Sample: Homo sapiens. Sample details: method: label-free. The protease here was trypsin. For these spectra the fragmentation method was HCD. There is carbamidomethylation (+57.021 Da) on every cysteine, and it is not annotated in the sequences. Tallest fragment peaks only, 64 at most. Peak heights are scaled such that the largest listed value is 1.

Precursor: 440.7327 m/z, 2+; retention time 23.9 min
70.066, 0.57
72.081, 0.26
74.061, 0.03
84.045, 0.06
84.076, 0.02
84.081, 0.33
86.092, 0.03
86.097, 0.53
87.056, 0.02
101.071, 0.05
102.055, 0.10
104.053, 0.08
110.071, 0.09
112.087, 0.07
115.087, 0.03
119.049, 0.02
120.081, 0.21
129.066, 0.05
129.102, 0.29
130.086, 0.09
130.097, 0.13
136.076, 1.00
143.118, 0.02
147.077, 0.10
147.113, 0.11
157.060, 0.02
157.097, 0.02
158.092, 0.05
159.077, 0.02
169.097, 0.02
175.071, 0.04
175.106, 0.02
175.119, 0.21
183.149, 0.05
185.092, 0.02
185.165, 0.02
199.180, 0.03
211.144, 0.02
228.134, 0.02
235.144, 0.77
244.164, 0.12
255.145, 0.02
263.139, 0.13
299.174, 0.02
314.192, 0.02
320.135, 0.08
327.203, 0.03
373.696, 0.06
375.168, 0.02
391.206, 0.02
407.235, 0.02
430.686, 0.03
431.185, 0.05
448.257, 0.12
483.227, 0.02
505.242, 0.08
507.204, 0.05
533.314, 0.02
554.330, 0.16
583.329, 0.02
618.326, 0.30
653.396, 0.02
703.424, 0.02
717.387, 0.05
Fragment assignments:
y1 147.113
y2 244.164
y3 391.206
y4 505.242
y5 618.326
y6 717.387
b2 263.139
y1-H2O 129.102
y1-NH3 130.086
y3-CH4SO 327.203
y5-CH4SO 554.330
y6-CH4SO 653.396
a2 235.144
internal-IN 228.134
internal-INM[Oxidation] 375.168
imm P 70.066
imm V 72.081
imm K-NH3 84.081
imm L/I 86.097
imm N 87.056
imm M 104.053
imm Y 136.076
Top hit: YVINM[Oxidation]PK, probability 99%
Formula: C40H65N9O11S; Cleavages seen: 6 of 6; Protein: Uncharacterized protein C19orf47 (C19orf47, Q8N9M1); Species: Homo sapiens; Observed mass: 879.451 Da